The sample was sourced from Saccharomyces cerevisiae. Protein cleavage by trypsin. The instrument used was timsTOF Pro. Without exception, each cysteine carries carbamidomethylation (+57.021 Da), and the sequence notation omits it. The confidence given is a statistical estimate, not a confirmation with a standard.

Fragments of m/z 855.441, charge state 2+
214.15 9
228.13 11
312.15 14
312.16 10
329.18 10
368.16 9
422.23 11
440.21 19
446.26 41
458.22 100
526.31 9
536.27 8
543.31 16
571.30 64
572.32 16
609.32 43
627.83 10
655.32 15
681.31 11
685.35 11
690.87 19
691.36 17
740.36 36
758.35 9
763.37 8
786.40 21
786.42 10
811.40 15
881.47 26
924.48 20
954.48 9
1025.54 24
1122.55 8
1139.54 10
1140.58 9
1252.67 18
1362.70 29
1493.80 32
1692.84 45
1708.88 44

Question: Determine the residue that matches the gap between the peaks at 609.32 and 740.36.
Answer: With a residue mass of 131.04, methionine (M) matches the gap of 131.04.

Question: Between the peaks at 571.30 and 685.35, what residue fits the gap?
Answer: A residue mass of 114.04, that of asparagine (N), matches the observed gap of 114.05.

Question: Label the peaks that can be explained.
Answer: 446.26: y4, 609.32: y5, 740.36: y6, 811.40: y7, 924.48: y8, 1025.54: y9, 1252.67: y11, 690.87: y12²⁺, 1493.80: y13, 458.22: b4, 571.30: b5, 685.35: b6, 786.40: b7, 1122.55: y10-NH3, 1362.70: y12-H2O, 312.16: b3-H2O, 440.21: b4-H2O, 881.47: b8-H2O, 543.31: a5, 228.13: LN internal, 329.18: LNT internal

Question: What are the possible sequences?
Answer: DTIQLNTLAMYGLEK
P(correct): 99%

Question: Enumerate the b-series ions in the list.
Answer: b4, b5, b6 and b7.

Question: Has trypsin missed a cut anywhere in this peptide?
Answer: No missed cleavages.